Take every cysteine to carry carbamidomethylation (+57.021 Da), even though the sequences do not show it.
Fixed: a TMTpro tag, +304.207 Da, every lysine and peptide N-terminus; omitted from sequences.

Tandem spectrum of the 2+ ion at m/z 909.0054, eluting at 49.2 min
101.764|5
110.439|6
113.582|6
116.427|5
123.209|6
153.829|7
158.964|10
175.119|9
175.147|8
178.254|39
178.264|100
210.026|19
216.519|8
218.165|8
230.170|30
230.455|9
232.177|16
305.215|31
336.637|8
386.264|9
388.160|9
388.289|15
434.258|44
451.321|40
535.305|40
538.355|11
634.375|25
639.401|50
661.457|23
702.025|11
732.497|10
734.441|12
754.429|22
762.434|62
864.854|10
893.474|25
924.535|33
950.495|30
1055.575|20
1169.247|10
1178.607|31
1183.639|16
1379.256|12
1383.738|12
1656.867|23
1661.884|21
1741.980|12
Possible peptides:
- ETVQMGLDTSK | 0.99
PTMs: only the fixed ones; Matched intensity: 51%; Cleavages seen: 10 of 10; Protein match: Perilipin-4 (Plin4, O88492); Position in protein: 972-982; Neutral mass: 1815.996 Da
Marked peaks: 305.22 = tag ion, 434.26 = b1, 451.32 = y1, 535.31 = b2, 538.36 = y2, 634.38 = b3, 639.40 = y3, 734.44 = a4, 754.43 = y4, 762.43 = b4, 893.47 = b5, 924.54 = y6, 950.50 = b6, 1055.58 = y7, 1178.61 = b8, 1183.64 = y8

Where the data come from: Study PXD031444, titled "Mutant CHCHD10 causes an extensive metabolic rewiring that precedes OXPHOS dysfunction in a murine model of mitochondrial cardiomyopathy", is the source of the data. The sample analysed here came from Mus musculus. Experimental condition: material: heart. Proteolytic enzyme: trypsin. Fragmentation was carried out by HCD, with Orbitrap Fusion Lumos as the instrument.